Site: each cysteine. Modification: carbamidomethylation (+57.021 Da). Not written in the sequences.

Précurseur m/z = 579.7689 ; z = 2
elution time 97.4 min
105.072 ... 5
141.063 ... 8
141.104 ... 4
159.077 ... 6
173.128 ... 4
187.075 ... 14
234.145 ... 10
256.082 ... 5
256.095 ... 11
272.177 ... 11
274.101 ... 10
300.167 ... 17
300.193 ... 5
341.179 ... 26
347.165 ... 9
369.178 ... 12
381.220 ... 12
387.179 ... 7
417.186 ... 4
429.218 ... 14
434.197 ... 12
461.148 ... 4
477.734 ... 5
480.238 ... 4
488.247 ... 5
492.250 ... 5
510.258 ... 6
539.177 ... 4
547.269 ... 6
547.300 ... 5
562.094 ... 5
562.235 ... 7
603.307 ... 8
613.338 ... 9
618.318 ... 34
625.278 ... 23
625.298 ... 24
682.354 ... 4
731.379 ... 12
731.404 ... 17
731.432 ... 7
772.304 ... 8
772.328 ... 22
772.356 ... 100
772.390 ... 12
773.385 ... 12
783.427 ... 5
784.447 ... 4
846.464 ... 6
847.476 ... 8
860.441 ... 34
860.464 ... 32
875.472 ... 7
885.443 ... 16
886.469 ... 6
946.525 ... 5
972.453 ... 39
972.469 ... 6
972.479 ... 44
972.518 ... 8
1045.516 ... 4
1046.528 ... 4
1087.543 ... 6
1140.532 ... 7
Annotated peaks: y6 (772.356), y5 (625.278), y7 (885.443), b4-H2O (369.178), y3 (381.220), b3-H2O (256.095), b3 (274.101), y2 (234.145), a2 (159.077), y8 (972.469), y4 (510.258), y8-H2O(2+) (477.734), y4-H2O (492.250)
Suggested sequence: ADSLFDEFSK
Match confidence: very high
Explained intensity: 28%
Organism: Fasciola hepatica
Measured neutral mass: 1157.523 Da
Stretches of unproven order: A1-D2, S9-K10
Likely co-fragmented peptide: LWEIALSGDR/2 at m/z 580.31, with b3 (429.218), b5 (613.338), y6 (618.318), y7 (731.404), y9 (1046.528)

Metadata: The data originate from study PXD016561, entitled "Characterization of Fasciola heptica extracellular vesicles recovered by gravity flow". The sample was prepared from Fasciola hepatica. The study characterises the protein cargo of extracellular vesicles released in vitro by adult Fasciola hepatica and isolated by a gravity flow dialysis method, comparing it with vesicles from differential centrifugation, and tests their immunomodulatory effects on murine dendritic cells. The deposited data are a shotgun proteomics identification of the gravity-flow vesicles. Conditions of this sample: material: extracellular vesicles from excretory-secretory products; time: adult stage, 5 h culture; extract: gravity flow dialysis isolation. The proteins had been digested by trypsin.